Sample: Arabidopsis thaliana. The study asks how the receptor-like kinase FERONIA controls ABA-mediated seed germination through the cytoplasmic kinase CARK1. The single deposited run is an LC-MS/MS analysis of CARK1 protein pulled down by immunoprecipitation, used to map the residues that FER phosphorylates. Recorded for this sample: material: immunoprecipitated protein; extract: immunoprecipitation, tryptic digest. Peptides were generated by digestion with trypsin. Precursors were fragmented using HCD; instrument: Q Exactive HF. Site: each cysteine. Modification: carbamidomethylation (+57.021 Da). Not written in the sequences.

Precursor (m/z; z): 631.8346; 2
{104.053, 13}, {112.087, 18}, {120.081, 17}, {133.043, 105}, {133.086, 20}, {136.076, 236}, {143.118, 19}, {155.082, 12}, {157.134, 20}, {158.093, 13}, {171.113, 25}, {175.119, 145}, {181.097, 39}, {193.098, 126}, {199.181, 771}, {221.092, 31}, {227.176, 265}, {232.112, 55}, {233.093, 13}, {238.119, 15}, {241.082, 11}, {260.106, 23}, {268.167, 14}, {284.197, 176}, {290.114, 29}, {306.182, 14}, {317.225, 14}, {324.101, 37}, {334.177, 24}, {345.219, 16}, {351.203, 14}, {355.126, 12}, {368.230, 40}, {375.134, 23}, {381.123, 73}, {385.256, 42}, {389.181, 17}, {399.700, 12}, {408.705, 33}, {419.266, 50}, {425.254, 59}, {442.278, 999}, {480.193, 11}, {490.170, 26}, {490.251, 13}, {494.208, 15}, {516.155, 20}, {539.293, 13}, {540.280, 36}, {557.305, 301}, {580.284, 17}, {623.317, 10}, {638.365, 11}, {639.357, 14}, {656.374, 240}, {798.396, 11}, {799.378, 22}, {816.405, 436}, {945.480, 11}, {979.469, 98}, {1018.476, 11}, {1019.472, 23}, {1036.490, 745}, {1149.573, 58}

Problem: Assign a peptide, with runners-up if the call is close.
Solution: LLGYCVDGPLR
Match confidence: 99%
Also possible: none close

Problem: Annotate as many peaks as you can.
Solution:
ion	m/z
y1 +R	175.119
y3 +PL	385.256
y4 +G	442.278
y5 +D	557.305
y6 +V	656.374
y7 +C	816.405
y7²⁺	408.705
y8 +Y	979.469
y9 +G	1036.490
y10 +L	1149.573
b2 +LL	227.176
b3 +G	284.197
y1-NH3	158.093
y3-NH3	368.230
y4-NH3	425.254
y5-H2O	539.293
y5-NH3	540.280
y6-H2O	638.365
y7-H2O	798.396
y7-NH3	799.378
y7-H2O²⁺	399.700
y9-H2O	1018.476
y9-NH3	1019.472
a2	199.181
prec-NH3²⁺	623.317
int(LG-CO)	143.118
int(GP)	155.082
int(LG)	171.113
int(GY-CO)	193.098
int(GY)	221.092
int(CV-CO)	232.112
int(CV)	260.106
int(GPL)	268.167
int(YC)	324.101
int(LGY)	334.177
int(CVD)	375.134
int(GYC)	381.123
int(GYCV)	480.193
int(LGYC)	494.208
immonium R-NH3	112.087
immonium C(cam)	133.043
immonium Y	136.076